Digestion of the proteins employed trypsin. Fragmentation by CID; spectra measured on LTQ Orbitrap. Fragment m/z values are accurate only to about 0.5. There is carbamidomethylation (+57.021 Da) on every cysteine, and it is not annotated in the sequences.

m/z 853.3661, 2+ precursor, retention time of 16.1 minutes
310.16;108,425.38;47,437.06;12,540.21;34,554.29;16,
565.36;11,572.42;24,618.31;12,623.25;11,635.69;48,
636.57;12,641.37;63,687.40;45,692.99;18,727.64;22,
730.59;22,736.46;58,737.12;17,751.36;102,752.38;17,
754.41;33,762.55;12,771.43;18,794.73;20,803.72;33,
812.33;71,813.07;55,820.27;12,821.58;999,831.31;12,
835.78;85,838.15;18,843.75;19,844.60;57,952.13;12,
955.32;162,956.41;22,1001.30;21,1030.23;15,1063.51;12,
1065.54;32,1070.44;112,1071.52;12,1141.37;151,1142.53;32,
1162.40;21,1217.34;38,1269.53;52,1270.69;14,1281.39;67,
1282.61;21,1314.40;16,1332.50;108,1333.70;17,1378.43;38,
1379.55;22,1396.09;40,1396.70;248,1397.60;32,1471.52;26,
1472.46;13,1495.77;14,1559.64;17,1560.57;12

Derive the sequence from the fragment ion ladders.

In neutral form, the 2+ precursor at m/z 853.3661 has a mass of 1704.718 Da.

The y ladder begins at 19.018 (water plus a proton) and is read from the C-terminus:
y2 310.16: +291.14 = possibly C(+57.02) + M, or K/Q + Y (order not shown)
y3 425.38: +115.22 = D
y4 540.21: +114.83 = D
y5 641.37: +101.16 = T
y6 754.41: +113.04 = L/I
y8 955.32: +200.91 = possibly N + S (order not shown)
y9 1070.44: +115.12 = D
y10 1141.37: +70.93 = A
y11 1269.53: +128.16 = K/Q
y13 1471.52: +201.99 = possibly A + M, or D + S, or T + T (order not shown)
Mass difference, last y ion to MH+: 234.20 = possibly A + Y, or F + S, or H + P, or M(+15.99) + S (order not shown)

b ions: N-terminus first, starting mass one proton (1.007):
b ion 751.36: +750.35 = a stretch of undetermined residues
b ion 1065.54: +314.18 = possibly K/Q + W (order not shown)
b ion 1281.39: +215.85 = possibly D + T, or E + S (order not shown)
b ion 1396.70: +115.31 = D
b ion 1559.64: +162.94 = Y
End of the b ladder to MH+ - H2O: 128.07 = K/Q

So far the sequence reads (234.20 Da)(201.99 Da)(K/Q)AD(200.91 Da)LTDDY(K/Q), with masses in place of the unread parts. Any L could be I.

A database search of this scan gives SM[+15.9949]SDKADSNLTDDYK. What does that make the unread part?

SM[+15.9949] weighs 234.067, for the gap of 234.20.
SD weighs 202.059, for the gap of 201.99.
SN weighs 201.075, for the gap of 200.91.
Whole peptide: calculated 1704.715 Da, measured 1704.718.

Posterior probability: 99%
Fragment matches: 1396.70 -> b13; 955.32 -> y8; 1141.37 -> y10; 1070.44 -> y9; 310.16 -> y2; 751.36 -> b7; 1281.39 -> b12; 641.37 -> y5; 1269.53 -> y11; 425.38 -> y3; 1378.43 -> b13-H2O; 540.21 -> y4; 754.41 -> y6; 1142.53 -> y10 13C; 1065.54 -> b10; 1397.60 -> b13 13C; 1471.52 -> y13; 956.41 -> y8 13C; 1559.64 -> b14; 752.38 -> b7 13C; 1270.69 -> y11 13C; 1472.46 -> y13 13C; 1071.52 -> y9 13C; 1560.57 -> b14 13C